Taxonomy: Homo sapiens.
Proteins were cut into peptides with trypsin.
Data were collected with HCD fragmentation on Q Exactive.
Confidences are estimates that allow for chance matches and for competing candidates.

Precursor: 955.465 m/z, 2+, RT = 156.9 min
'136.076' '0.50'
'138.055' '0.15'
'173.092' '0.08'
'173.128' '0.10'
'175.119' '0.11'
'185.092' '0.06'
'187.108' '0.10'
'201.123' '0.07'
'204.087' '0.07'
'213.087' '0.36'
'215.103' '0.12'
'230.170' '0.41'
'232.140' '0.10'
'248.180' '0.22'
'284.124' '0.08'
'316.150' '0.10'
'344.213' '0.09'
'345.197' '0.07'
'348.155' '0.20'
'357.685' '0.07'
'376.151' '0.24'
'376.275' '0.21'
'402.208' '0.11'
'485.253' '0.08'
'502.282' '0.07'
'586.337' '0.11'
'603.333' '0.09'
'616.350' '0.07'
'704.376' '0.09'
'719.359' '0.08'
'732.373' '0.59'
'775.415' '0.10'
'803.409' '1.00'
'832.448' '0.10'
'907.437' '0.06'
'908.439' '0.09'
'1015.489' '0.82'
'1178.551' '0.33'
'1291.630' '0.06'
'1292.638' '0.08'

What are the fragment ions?
mz,ion
344.213,b1+ +[TMT6plex]-N
502.282,b3+ +TG
603.333,b4+ +T
732.373,b5+ +E
803.409,b6+ +A
1015.489,b8+ +PD
1178.551,b9+ +Y
1291.630,b10+ +L
215.103,y2-H2O+
485.253,b3-NH3+
704.376,a5+
775.415,a6+
173.092,internal AT
173.128,internal TV-CO
185.092,internal PD-CO
201.123,internal TV
213.087,internal PD
284.124,internal APD
316.150,internal TVD
376.151,internal PDY
136.076,Y immonium
230.170,cleaved tag
1292.638,b10+ isotope

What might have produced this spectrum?
[TMT6plex]-NTGTEAPDYLATVDVD
Confidence in the match: firm, 99%

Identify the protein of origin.
Methanethiol oxidase (SELENBP1, Q13228), residues 35 to 50.

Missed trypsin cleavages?
The peptide contains none.

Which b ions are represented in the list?
b1, b3, b4, b5, b6, b8, b9 and b10.

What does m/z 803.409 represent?
Peak m/z 803.409 -> b6+: the first 6 residues (NTGTEA), charge 1+.